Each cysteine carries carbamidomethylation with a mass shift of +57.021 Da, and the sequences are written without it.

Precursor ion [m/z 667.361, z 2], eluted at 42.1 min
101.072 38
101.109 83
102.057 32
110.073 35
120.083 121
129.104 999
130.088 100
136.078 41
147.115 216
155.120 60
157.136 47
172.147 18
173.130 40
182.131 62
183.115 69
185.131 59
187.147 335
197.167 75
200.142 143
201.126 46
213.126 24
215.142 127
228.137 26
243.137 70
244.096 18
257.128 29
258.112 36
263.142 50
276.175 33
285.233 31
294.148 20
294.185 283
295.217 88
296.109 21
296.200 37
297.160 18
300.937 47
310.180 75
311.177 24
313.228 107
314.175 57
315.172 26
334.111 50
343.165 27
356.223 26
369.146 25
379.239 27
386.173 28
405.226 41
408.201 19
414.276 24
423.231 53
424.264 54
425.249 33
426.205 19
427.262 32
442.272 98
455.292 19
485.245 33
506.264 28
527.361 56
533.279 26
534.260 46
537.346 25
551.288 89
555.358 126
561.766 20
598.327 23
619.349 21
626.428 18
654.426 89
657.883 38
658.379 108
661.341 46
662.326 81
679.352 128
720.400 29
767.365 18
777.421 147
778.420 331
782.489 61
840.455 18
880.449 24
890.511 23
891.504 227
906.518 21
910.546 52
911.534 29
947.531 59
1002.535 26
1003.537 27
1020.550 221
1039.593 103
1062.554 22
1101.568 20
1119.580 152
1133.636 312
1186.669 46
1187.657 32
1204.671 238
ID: TLGDGLGTLNSGTK, 99%
Formula: C55H96N16O22
Theoretical neutral mass: 1332.6885 Da
Source protein: YhgE/Pip domain-containing protein (RAK27_01965, A0AAW9K0X0)
Precursor neutral mass: 1332.707 Da
Ion assignments: 101.109 (immonium K), 129.104 (y1-H2O), 130.088 (y1-NH3), 147.115 (y1), 187.147 (a2), 215.142 (b2), 426.205 (b5-H2O), 506.264 (y5), 551.288 (y12-H2O^2), 619.349 (y6), 720.400 (y7), 777.421 (y8), 890.511 (y9), 947.531 (y10), 1062.554 (y11), 1101.568 (y12-H2O), 1119.580 (y12)

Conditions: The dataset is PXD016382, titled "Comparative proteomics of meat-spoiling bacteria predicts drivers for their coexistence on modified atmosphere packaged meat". Recorded for this sample: material: bacterial cells; medium: meat simulation medium; time: exponential growth phase. Protease: trypsin. The spectra come from Q Exactive HF-X, and fragmentation was by HCD.